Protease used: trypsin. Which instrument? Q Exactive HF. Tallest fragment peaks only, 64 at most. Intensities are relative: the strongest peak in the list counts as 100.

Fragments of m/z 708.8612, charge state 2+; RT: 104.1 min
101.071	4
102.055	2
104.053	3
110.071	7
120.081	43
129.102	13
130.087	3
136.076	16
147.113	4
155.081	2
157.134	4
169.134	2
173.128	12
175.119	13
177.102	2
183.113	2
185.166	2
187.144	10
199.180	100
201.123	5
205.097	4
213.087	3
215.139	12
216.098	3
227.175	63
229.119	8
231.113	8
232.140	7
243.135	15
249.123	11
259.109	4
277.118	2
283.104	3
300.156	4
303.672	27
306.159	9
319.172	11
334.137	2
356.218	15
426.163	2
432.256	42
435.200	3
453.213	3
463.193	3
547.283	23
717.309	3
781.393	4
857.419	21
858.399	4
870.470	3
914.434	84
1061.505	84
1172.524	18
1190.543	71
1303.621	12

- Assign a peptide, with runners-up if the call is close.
  ILEFGFYDLSGR (prob. 99%)

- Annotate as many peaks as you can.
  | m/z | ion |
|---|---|
| 199.18 | a(2) |
| 1061.51 | y(9) |
| 914.43 | y(8) |
| 1190.54 | y(10) |
| 227.18 | b(2) |
| 120.08 | immonium F |
| 432.26 | y(4) |
| 547.28 | y(5) |
| 857.42 | y(7) |
| 136.08 | immonium Y |
| 243.14 | internal LE |
| 356.22 | b(3) |
| 175.12 | y(1) |
| 215.14 | internal LE-28 |
| 1303.62 | y(11) |
| 173.13 | internal LS-28 |
| 249.12 | internal EF-28 |
| 319.17 | y(3) |
| 229.12 | internal DL |
| 232.14 | y(2) |
| 201.12 | internal LS |
| 205.10 | internal FG |
| 259.11 | internal EF-18 |
| 334.14 | internal EFG |
| 277.12 | internal EF |
| 426.16 | internal FYD |
| 183.11 | internal LS-18 |
| 102.06 | immonium E |
| 177.10 | internal FG-28 |

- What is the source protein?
  4-alpha-glucanotransferase (malQ, A0AAX1K2T7), residues 366 to 377.

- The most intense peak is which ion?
  For m/z 199.180, the assignment is a(2): the first 2 residues (IL), charge 1+, minus CO.

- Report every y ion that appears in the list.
  y1, y2, y3, y4, y5, y7, y8, y9, y10 and y11.